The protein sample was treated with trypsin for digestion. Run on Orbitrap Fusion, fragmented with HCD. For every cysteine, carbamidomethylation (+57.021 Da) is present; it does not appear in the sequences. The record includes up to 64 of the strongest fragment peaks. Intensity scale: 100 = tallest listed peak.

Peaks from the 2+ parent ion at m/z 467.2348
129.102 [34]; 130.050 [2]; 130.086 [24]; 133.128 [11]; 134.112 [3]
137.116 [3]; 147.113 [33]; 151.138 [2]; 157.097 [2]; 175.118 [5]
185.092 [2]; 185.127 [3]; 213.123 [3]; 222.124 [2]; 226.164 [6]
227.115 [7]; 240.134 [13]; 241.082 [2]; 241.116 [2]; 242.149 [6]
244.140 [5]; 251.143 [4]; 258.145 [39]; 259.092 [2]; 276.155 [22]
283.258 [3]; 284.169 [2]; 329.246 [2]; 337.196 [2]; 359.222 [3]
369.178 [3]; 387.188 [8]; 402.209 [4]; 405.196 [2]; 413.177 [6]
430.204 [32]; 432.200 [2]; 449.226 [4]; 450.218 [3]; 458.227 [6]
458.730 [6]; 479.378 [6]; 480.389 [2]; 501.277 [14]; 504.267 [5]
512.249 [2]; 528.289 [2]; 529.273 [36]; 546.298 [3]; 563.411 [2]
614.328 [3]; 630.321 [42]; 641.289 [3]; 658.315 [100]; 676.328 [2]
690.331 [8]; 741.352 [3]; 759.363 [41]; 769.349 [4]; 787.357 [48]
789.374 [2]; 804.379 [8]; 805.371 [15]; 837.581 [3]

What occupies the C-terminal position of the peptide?
Lysine, i.e. K.

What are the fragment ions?
y1+ +K (147.11), y2+ +E (276.16), y3+ +E (405.20), y4+ +V (504.27), y6+ +GE (690.33), b2+ +SR (244.14), b4+ +GE (430.20), b5+ +V (529.27), b6+ +E (658.32), b7+ +E (787.36), y1-H2O+ (129.10), y1-NH3+ (130.09), y2-H2O+ (258.15), y3-H2O+ (387.19), b2-NH3+ (227.12), b4-NH3+ (413.18), b5-NH3+ (512.25), b6-NH3+ (641.29), b7-H2O+ (769.35), a4+ (402.21), a5+ (501.28), a6+ (630.32), a7+ (759.36), precursor-H2O++ (458.23), internal-EE-H2O (241.08), internal-EE (259.09), precursor-H2O++ isotope (458.73)

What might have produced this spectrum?
SRGEVEEK
Reliability: 99%

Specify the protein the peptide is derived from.
Pre-mRNA-splicing factor 38B (PRPF38B, Q5VTL8), residues 394 to 401.

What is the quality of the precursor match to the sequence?
The mass error is -1.4 ppm, as the calculated m/z is 467.2354.

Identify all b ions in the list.
b2, b4, b5, b6 and b7.